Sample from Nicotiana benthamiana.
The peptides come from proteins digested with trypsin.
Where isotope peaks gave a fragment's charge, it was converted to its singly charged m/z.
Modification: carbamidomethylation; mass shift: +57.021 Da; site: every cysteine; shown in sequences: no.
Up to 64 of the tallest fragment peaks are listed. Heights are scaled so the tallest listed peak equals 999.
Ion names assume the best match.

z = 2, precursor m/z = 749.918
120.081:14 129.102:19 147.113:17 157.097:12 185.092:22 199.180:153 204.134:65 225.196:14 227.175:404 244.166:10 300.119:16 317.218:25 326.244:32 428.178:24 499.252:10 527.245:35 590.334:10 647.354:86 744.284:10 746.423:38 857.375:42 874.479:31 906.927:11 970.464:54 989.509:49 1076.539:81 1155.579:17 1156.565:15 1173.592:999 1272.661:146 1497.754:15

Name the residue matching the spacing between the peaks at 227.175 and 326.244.
Taking the difference yields 99.069, in agreement with valine (V), residue mass 99.068.

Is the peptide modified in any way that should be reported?
Negative.

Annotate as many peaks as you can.
147.113: y1 +K; 204.134: y2 +G; 317.218: y3 +I; 590.334: y5 +CI; 647.354: y6 +G; 746.423: y7 +V; 874.479: y8 +Q; 989.509: y9 +D; 1076.539: y10 +S; 1173.592: y11 +P; 1272.661: y12 +V; 227.175: b2 +LL; 326.244: b3 +V; 129.102: y1-H2O; 1155.579: y11-H2O; 1156.565: y11-NH3; 199.180: a2; 157.097: internal VG; 185.092: internal PS; 300.119: internal PSD; 428.178: internal PSDQ; 527.245: internal PSDQV

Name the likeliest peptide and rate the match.
LLVPSDQVGCIIGK
Match confidence: secure, 99%

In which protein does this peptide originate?
KH domain-containing protein At4g18375 (LOC104215751, A0A1U7V720, Nicotiana sylvestris), residues 143 to 156; it is shared, with other genes numbering 2.

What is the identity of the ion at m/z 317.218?
Peak m/z 317.218 -> y3: the last 3 residues (IGK), charge 1+.

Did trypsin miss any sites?
No site was missed.

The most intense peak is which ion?
The ion observed at m/z 1173.592 is y11. It represents the last 11 residues (PSDQVGCIIGK), charge 1+.